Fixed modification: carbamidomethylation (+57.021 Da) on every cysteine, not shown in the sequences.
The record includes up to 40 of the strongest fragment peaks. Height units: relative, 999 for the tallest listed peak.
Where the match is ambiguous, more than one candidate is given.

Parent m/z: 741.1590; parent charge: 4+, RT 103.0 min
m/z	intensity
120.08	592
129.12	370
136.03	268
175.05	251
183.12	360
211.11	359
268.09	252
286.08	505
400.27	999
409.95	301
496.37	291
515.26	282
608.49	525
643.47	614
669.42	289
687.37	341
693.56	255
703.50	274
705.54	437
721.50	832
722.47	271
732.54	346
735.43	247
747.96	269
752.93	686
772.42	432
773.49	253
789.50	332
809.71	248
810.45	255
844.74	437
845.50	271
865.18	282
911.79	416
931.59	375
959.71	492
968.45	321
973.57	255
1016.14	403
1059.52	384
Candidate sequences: {"PKAPTLIPILGDQLSMNLSSLEGADPKR": "probable, 90%"}
PTMs: none; Calculated monoisotopic mass: 2960.6005 Da; Mass error: +2.2 ppm; Backbone bonds with an ion: 13 of 27; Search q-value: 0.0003; Protein: Cryptochrome/photolyase family protein (N4G62_08675, A0ABU5LQC4); Protein positions: 2-29; Precursor neutral mass: 2960.607 Da; Residues whose order the peaks leave open: P1-L6, G11-Q13, S15-L18, S19-L21, G23-A24, P26-K27
Matched peaks:
- 175.05: y1
- 400.27: y3
- 409.95: b8++
- 515.26: y4
- 608.49: b6
- 643.47: y6
- 693.56: a7
- 703.50: b7-H2O
- 721.50: b7
- 722.47: b7 isotope
- 747.96: y21+++
- 752.93: y14++
- 772.42: y7
- 773.49: y7 isotope
- 809.71: y15++
- 931.59: b9
- 959.71: y18++
- 1016.14: y19++
- 1059.52: y10

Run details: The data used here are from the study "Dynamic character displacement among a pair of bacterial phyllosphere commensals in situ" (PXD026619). Species in the dataset: Rhizobium sp. Leaf68 and Sphingomonas sp. Leaf257. Digest: trypsin. Recorded with HCD fragmentation (instrument: Orbitrap Fusion). Fragment m/z values are accurate only to about 0.5.